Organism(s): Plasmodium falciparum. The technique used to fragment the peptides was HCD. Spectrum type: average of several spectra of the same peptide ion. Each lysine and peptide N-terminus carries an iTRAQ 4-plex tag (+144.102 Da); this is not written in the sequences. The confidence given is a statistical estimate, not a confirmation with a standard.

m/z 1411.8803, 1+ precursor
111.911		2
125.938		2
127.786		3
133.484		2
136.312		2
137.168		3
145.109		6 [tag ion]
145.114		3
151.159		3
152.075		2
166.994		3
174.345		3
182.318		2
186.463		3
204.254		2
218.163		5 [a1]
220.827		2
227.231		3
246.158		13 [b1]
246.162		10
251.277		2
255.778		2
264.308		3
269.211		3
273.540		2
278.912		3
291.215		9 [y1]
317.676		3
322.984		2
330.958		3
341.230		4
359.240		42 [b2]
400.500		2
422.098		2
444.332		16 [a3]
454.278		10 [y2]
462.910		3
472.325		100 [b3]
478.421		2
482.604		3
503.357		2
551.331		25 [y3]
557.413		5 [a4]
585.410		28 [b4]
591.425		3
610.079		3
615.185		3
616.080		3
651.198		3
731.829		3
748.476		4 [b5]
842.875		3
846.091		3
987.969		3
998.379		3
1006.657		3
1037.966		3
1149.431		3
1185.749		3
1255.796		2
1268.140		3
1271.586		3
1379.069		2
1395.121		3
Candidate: TILIYIPYK (very high)
PTMs: only the fixed ones; Chemical formula: C65[13C]6H114N12[15N]2O15; Theoretical neutral mass: 1410.8730 Da; Matched intensity: 64%; Bond coverage: 8 of 8